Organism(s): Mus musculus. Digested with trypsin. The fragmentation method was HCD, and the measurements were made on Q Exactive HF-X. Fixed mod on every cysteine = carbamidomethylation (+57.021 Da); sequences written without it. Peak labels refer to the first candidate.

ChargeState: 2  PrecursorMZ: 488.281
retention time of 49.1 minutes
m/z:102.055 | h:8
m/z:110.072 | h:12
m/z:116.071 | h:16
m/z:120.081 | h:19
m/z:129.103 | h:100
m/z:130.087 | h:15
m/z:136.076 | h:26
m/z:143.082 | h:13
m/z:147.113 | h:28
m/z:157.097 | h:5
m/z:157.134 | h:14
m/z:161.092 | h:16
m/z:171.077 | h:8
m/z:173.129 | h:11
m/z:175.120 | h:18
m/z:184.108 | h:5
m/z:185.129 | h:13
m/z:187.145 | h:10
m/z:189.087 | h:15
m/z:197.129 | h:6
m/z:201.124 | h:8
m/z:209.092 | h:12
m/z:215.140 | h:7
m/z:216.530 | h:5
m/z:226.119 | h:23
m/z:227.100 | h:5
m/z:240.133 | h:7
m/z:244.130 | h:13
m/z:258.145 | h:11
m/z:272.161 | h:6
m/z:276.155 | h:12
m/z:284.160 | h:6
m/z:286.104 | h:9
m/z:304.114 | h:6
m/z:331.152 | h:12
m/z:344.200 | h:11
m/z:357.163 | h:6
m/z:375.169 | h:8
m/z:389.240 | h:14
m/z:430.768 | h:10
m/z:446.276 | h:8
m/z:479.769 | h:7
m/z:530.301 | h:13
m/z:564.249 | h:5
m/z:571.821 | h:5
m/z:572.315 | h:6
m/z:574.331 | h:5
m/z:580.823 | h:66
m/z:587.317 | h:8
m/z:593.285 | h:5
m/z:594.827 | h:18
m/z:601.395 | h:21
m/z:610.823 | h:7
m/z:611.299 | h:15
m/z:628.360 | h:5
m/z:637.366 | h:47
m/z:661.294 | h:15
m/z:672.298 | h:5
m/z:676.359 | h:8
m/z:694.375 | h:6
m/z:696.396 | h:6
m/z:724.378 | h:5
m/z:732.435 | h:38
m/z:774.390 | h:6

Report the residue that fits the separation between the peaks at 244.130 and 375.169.
gap=131.039; residue=methionine (M); residue mass=131.040

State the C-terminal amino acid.
Lysine, K.

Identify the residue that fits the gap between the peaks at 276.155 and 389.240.
The peaks are 113.085 apart, matching leucine or isoleucine (L/I) with residue mass 113.084.

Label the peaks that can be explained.
147.113 (y1 +K); 276.155 (y2 +E); 389.240 (y3 +I); 601.395 (y5 +LV); 732.435 (y6 +M); 430.768 (y7^2 +K); 244.130 (b2 +DK); 375.169 (b3 +M); 587.317 (b5 +LV); 129.103 (y1-H2O); 130.087 (y1-NH3); 258.145 (y2-H2O); 226.119 (b2-H2O); 227.100 (b2-NH3); 357.163 (b3-H2O); 479.769 (parent-NH3^2); 344.200 (int(MLV)); 102.055 (immonium E)

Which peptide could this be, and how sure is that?
DKMLVIEK
Probability correct: 85%

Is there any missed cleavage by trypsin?
Missed sites: 1, after K2.

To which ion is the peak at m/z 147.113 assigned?
Peak at m/z 147.113, assigned y1: the last residue (K), charge 1+.

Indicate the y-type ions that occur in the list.
y1, y2, y3, y5, y6 and y7.